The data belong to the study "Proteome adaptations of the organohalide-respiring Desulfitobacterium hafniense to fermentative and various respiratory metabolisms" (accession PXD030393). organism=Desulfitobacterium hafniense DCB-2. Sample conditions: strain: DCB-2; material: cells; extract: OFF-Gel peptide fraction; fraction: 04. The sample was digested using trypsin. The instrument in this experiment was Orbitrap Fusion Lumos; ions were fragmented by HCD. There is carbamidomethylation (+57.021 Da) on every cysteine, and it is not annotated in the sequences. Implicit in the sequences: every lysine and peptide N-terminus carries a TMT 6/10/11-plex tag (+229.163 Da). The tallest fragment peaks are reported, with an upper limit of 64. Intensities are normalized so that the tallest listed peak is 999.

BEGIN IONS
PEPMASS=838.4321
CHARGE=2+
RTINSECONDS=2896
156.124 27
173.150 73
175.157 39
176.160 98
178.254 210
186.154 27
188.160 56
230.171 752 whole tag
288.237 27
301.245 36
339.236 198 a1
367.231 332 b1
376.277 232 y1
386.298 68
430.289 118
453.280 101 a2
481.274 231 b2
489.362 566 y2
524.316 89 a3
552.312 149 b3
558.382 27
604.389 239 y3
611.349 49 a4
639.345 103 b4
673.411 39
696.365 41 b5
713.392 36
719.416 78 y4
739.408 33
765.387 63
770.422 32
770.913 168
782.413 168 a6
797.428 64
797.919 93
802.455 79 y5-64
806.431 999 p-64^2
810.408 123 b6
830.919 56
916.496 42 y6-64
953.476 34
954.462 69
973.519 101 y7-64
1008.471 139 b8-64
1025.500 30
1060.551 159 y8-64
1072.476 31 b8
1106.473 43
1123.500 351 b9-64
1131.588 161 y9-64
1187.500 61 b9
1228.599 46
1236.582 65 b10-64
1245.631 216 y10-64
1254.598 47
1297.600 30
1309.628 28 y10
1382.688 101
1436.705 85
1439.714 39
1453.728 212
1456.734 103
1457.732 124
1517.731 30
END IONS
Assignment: HNASGNM[Oxidation]DDLK (0.99)
Calculated mass: 1674.8401 Da
Precursor error: +5.7 ppm
Intensity explained: 71%
Bonds covered: 10 of 10
Protein's organism: Desulfitobacterium hafniense
Precursor neutral mass: 1674.850 Da
Residues whose order the peaks leave open: none